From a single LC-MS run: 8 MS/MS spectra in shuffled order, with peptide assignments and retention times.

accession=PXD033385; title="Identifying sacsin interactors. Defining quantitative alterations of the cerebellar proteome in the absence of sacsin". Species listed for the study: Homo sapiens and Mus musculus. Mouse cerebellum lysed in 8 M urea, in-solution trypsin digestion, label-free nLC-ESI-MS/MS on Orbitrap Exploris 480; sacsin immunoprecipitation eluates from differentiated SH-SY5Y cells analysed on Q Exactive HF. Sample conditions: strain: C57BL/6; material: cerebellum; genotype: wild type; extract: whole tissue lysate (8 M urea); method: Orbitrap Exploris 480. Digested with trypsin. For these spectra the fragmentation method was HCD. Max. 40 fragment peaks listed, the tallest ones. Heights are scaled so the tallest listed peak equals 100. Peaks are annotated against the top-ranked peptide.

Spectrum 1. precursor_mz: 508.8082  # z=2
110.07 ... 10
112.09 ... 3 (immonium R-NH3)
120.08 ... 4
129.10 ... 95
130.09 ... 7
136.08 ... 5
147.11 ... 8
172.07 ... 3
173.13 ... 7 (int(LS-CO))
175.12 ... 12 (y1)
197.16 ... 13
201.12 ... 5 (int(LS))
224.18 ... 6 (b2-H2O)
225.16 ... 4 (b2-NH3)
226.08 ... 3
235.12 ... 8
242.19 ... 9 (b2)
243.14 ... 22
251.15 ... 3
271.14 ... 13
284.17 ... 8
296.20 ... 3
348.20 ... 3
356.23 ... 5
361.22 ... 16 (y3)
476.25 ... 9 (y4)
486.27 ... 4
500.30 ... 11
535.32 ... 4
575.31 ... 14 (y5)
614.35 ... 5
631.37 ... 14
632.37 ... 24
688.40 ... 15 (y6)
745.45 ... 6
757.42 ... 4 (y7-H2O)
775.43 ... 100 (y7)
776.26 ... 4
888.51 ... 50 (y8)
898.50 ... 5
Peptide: KLSLVDVSR
Probability correct: 0.99
Close rivals: n/a
Recorded at 28.4 min

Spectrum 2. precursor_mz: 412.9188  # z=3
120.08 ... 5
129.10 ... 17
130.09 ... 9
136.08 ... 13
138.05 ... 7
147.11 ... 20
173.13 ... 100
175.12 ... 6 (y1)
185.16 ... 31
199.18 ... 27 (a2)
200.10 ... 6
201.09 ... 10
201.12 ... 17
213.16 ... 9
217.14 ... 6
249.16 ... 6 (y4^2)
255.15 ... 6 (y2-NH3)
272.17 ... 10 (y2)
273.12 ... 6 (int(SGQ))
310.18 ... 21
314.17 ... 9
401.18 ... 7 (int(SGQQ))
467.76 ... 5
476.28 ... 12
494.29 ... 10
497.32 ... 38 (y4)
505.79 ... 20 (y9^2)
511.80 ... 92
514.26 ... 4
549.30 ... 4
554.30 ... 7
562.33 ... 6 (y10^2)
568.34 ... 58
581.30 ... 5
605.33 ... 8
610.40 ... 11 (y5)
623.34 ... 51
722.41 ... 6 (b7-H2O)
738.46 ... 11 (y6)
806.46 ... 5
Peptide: IISGQQLPKPR
Probability correct: 0.99
Close rivals: n/a
Recorded at 22.9 min

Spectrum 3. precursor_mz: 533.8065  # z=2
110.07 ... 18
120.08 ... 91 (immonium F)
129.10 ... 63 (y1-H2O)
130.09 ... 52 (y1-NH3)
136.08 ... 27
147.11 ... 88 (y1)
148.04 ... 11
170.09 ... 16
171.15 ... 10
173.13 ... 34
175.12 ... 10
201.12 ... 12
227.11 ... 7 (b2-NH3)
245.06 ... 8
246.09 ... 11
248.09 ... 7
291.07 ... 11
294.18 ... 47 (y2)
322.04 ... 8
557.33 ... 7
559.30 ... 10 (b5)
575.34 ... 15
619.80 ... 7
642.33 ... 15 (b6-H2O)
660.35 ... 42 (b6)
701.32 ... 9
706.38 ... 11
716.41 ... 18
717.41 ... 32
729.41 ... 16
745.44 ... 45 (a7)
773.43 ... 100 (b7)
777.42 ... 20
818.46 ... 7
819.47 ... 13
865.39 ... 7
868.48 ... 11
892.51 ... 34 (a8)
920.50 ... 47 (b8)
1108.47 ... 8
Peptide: SRMLATLFK
Probability correct: 0.95
Close rivals: n/a
Recorded at 41.0 min

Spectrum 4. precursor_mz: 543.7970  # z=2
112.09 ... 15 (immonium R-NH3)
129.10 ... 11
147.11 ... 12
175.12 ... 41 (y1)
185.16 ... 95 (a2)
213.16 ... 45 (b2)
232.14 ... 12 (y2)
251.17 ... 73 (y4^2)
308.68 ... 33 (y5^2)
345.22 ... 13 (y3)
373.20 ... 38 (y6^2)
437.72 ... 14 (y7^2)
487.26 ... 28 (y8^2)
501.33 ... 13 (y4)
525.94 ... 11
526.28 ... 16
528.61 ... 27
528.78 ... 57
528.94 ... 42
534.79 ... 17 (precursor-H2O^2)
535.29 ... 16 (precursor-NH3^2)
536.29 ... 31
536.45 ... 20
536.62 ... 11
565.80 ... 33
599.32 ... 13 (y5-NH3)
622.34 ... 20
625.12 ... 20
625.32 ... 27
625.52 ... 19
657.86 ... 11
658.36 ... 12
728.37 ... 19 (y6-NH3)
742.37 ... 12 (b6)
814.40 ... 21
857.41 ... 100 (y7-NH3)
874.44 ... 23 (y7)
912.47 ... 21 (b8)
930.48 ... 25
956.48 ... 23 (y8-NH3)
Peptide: LVEEDRIGR
Probability correct: 0.99
Close rivals: n/a
Recorded at 19.4 min

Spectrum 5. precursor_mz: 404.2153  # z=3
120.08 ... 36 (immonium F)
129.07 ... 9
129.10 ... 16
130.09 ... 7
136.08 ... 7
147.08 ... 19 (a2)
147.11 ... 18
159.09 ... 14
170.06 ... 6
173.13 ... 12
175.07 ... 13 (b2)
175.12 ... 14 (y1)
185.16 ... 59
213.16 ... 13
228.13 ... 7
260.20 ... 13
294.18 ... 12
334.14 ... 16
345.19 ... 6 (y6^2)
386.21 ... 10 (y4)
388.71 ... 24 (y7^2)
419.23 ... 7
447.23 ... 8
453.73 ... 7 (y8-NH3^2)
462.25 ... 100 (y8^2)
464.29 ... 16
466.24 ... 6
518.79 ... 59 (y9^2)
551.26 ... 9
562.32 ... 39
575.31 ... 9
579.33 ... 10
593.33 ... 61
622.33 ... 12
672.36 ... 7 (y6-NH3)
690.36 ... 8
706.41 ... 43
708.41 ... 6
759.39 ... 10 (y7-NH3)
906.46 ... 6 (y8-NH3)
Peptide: SSIFSFRGPGR
Probability correct: 0.99
Close rivals: n/a
Recorded at 41.1 min

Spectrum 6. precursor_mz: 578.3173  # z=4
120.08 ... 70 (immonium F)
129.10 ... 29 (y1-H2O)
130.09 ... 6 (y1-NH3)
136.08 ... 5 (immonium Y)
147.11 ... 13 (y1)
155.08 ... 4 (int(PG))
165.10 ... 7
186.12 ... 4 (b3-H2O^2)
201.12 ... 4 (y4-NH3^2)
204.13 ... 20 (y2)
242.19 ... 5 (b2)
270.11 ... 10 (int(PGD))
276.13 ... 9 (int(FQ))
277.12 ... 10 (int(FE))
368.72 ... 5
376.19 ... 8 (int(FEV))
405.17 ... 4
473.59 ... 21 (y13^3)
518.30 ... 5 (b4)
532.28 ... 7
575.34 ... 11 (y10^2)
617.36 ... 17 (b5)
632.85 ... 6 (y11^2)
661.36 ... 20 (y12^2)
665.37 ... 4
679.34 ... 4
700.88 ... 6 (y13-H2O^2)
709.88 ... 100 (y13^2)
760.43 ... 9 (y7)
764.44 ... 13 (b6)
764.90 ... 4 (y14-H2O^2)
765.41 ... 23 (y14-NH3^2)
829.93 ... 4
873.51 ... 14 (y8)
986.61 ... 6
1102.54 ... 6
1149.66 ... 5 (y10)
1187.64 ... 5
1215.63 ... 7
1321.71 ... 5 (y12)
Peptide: LKFEVFQPGDYIIREGTIGK
Probability correct: 0.99
Close rivals: n/a
Recorded at 63.3 min

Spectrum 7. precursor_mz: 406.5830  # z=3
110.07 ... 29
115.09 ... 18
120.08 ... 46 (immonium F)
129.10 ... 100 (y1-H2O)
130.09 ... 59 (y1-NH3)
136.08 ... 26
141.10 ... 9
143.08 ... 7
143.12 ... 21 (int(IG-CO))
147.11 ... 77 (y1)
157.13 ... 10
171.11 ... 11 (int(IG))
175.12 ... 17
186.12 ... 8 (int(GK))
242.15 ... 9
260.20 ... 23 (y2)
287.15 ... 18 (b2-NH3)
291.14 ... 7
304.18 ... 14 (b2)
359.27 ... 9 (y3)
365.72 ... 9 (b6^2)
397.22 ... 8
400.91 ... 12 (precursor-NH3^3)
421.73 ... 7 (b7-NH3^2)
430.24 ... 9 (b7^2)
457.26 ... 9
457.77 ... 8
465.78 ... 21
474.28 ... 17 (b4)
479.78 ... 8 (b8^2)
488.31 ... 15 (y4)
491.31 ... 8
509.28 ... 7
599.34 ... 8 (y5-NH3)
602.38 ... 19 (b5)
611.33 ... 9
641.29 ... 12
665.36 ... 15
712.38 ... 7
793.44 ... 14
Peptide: FRIGKQEVIK
Probability correct: 0.99
Close rivals: n/a
Recorded at 24.1 min

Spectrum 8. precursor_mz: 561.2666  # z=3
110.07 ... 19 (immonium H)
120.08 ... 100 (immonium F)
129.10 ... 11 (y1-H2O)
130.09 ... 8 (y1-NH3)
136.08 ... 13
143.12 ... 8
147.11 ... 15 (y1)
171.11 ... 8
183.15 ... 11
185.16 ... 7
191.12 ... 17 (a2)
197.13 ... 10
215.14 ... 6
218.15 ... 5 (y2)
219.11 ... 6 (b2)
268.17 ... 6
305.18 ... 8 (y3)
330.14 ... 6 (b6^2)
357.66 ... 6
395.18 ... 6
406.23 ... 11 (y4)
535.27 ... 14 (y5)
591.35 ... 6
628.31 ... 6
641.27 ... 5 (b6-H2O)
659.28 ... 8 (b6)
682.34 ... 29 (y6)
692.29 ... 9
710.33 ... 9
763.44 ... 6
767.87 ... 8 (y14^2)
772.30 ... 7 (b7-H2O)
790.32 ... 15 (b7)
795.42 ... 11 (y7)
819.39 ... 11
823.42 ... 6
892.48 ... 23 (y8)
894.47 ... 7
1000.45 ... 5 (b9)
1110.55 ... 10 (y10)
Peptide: FADTHSMPLFETSAK
Probability correct: 0.99
Close rivals: n/a
Recorded at 44.3 min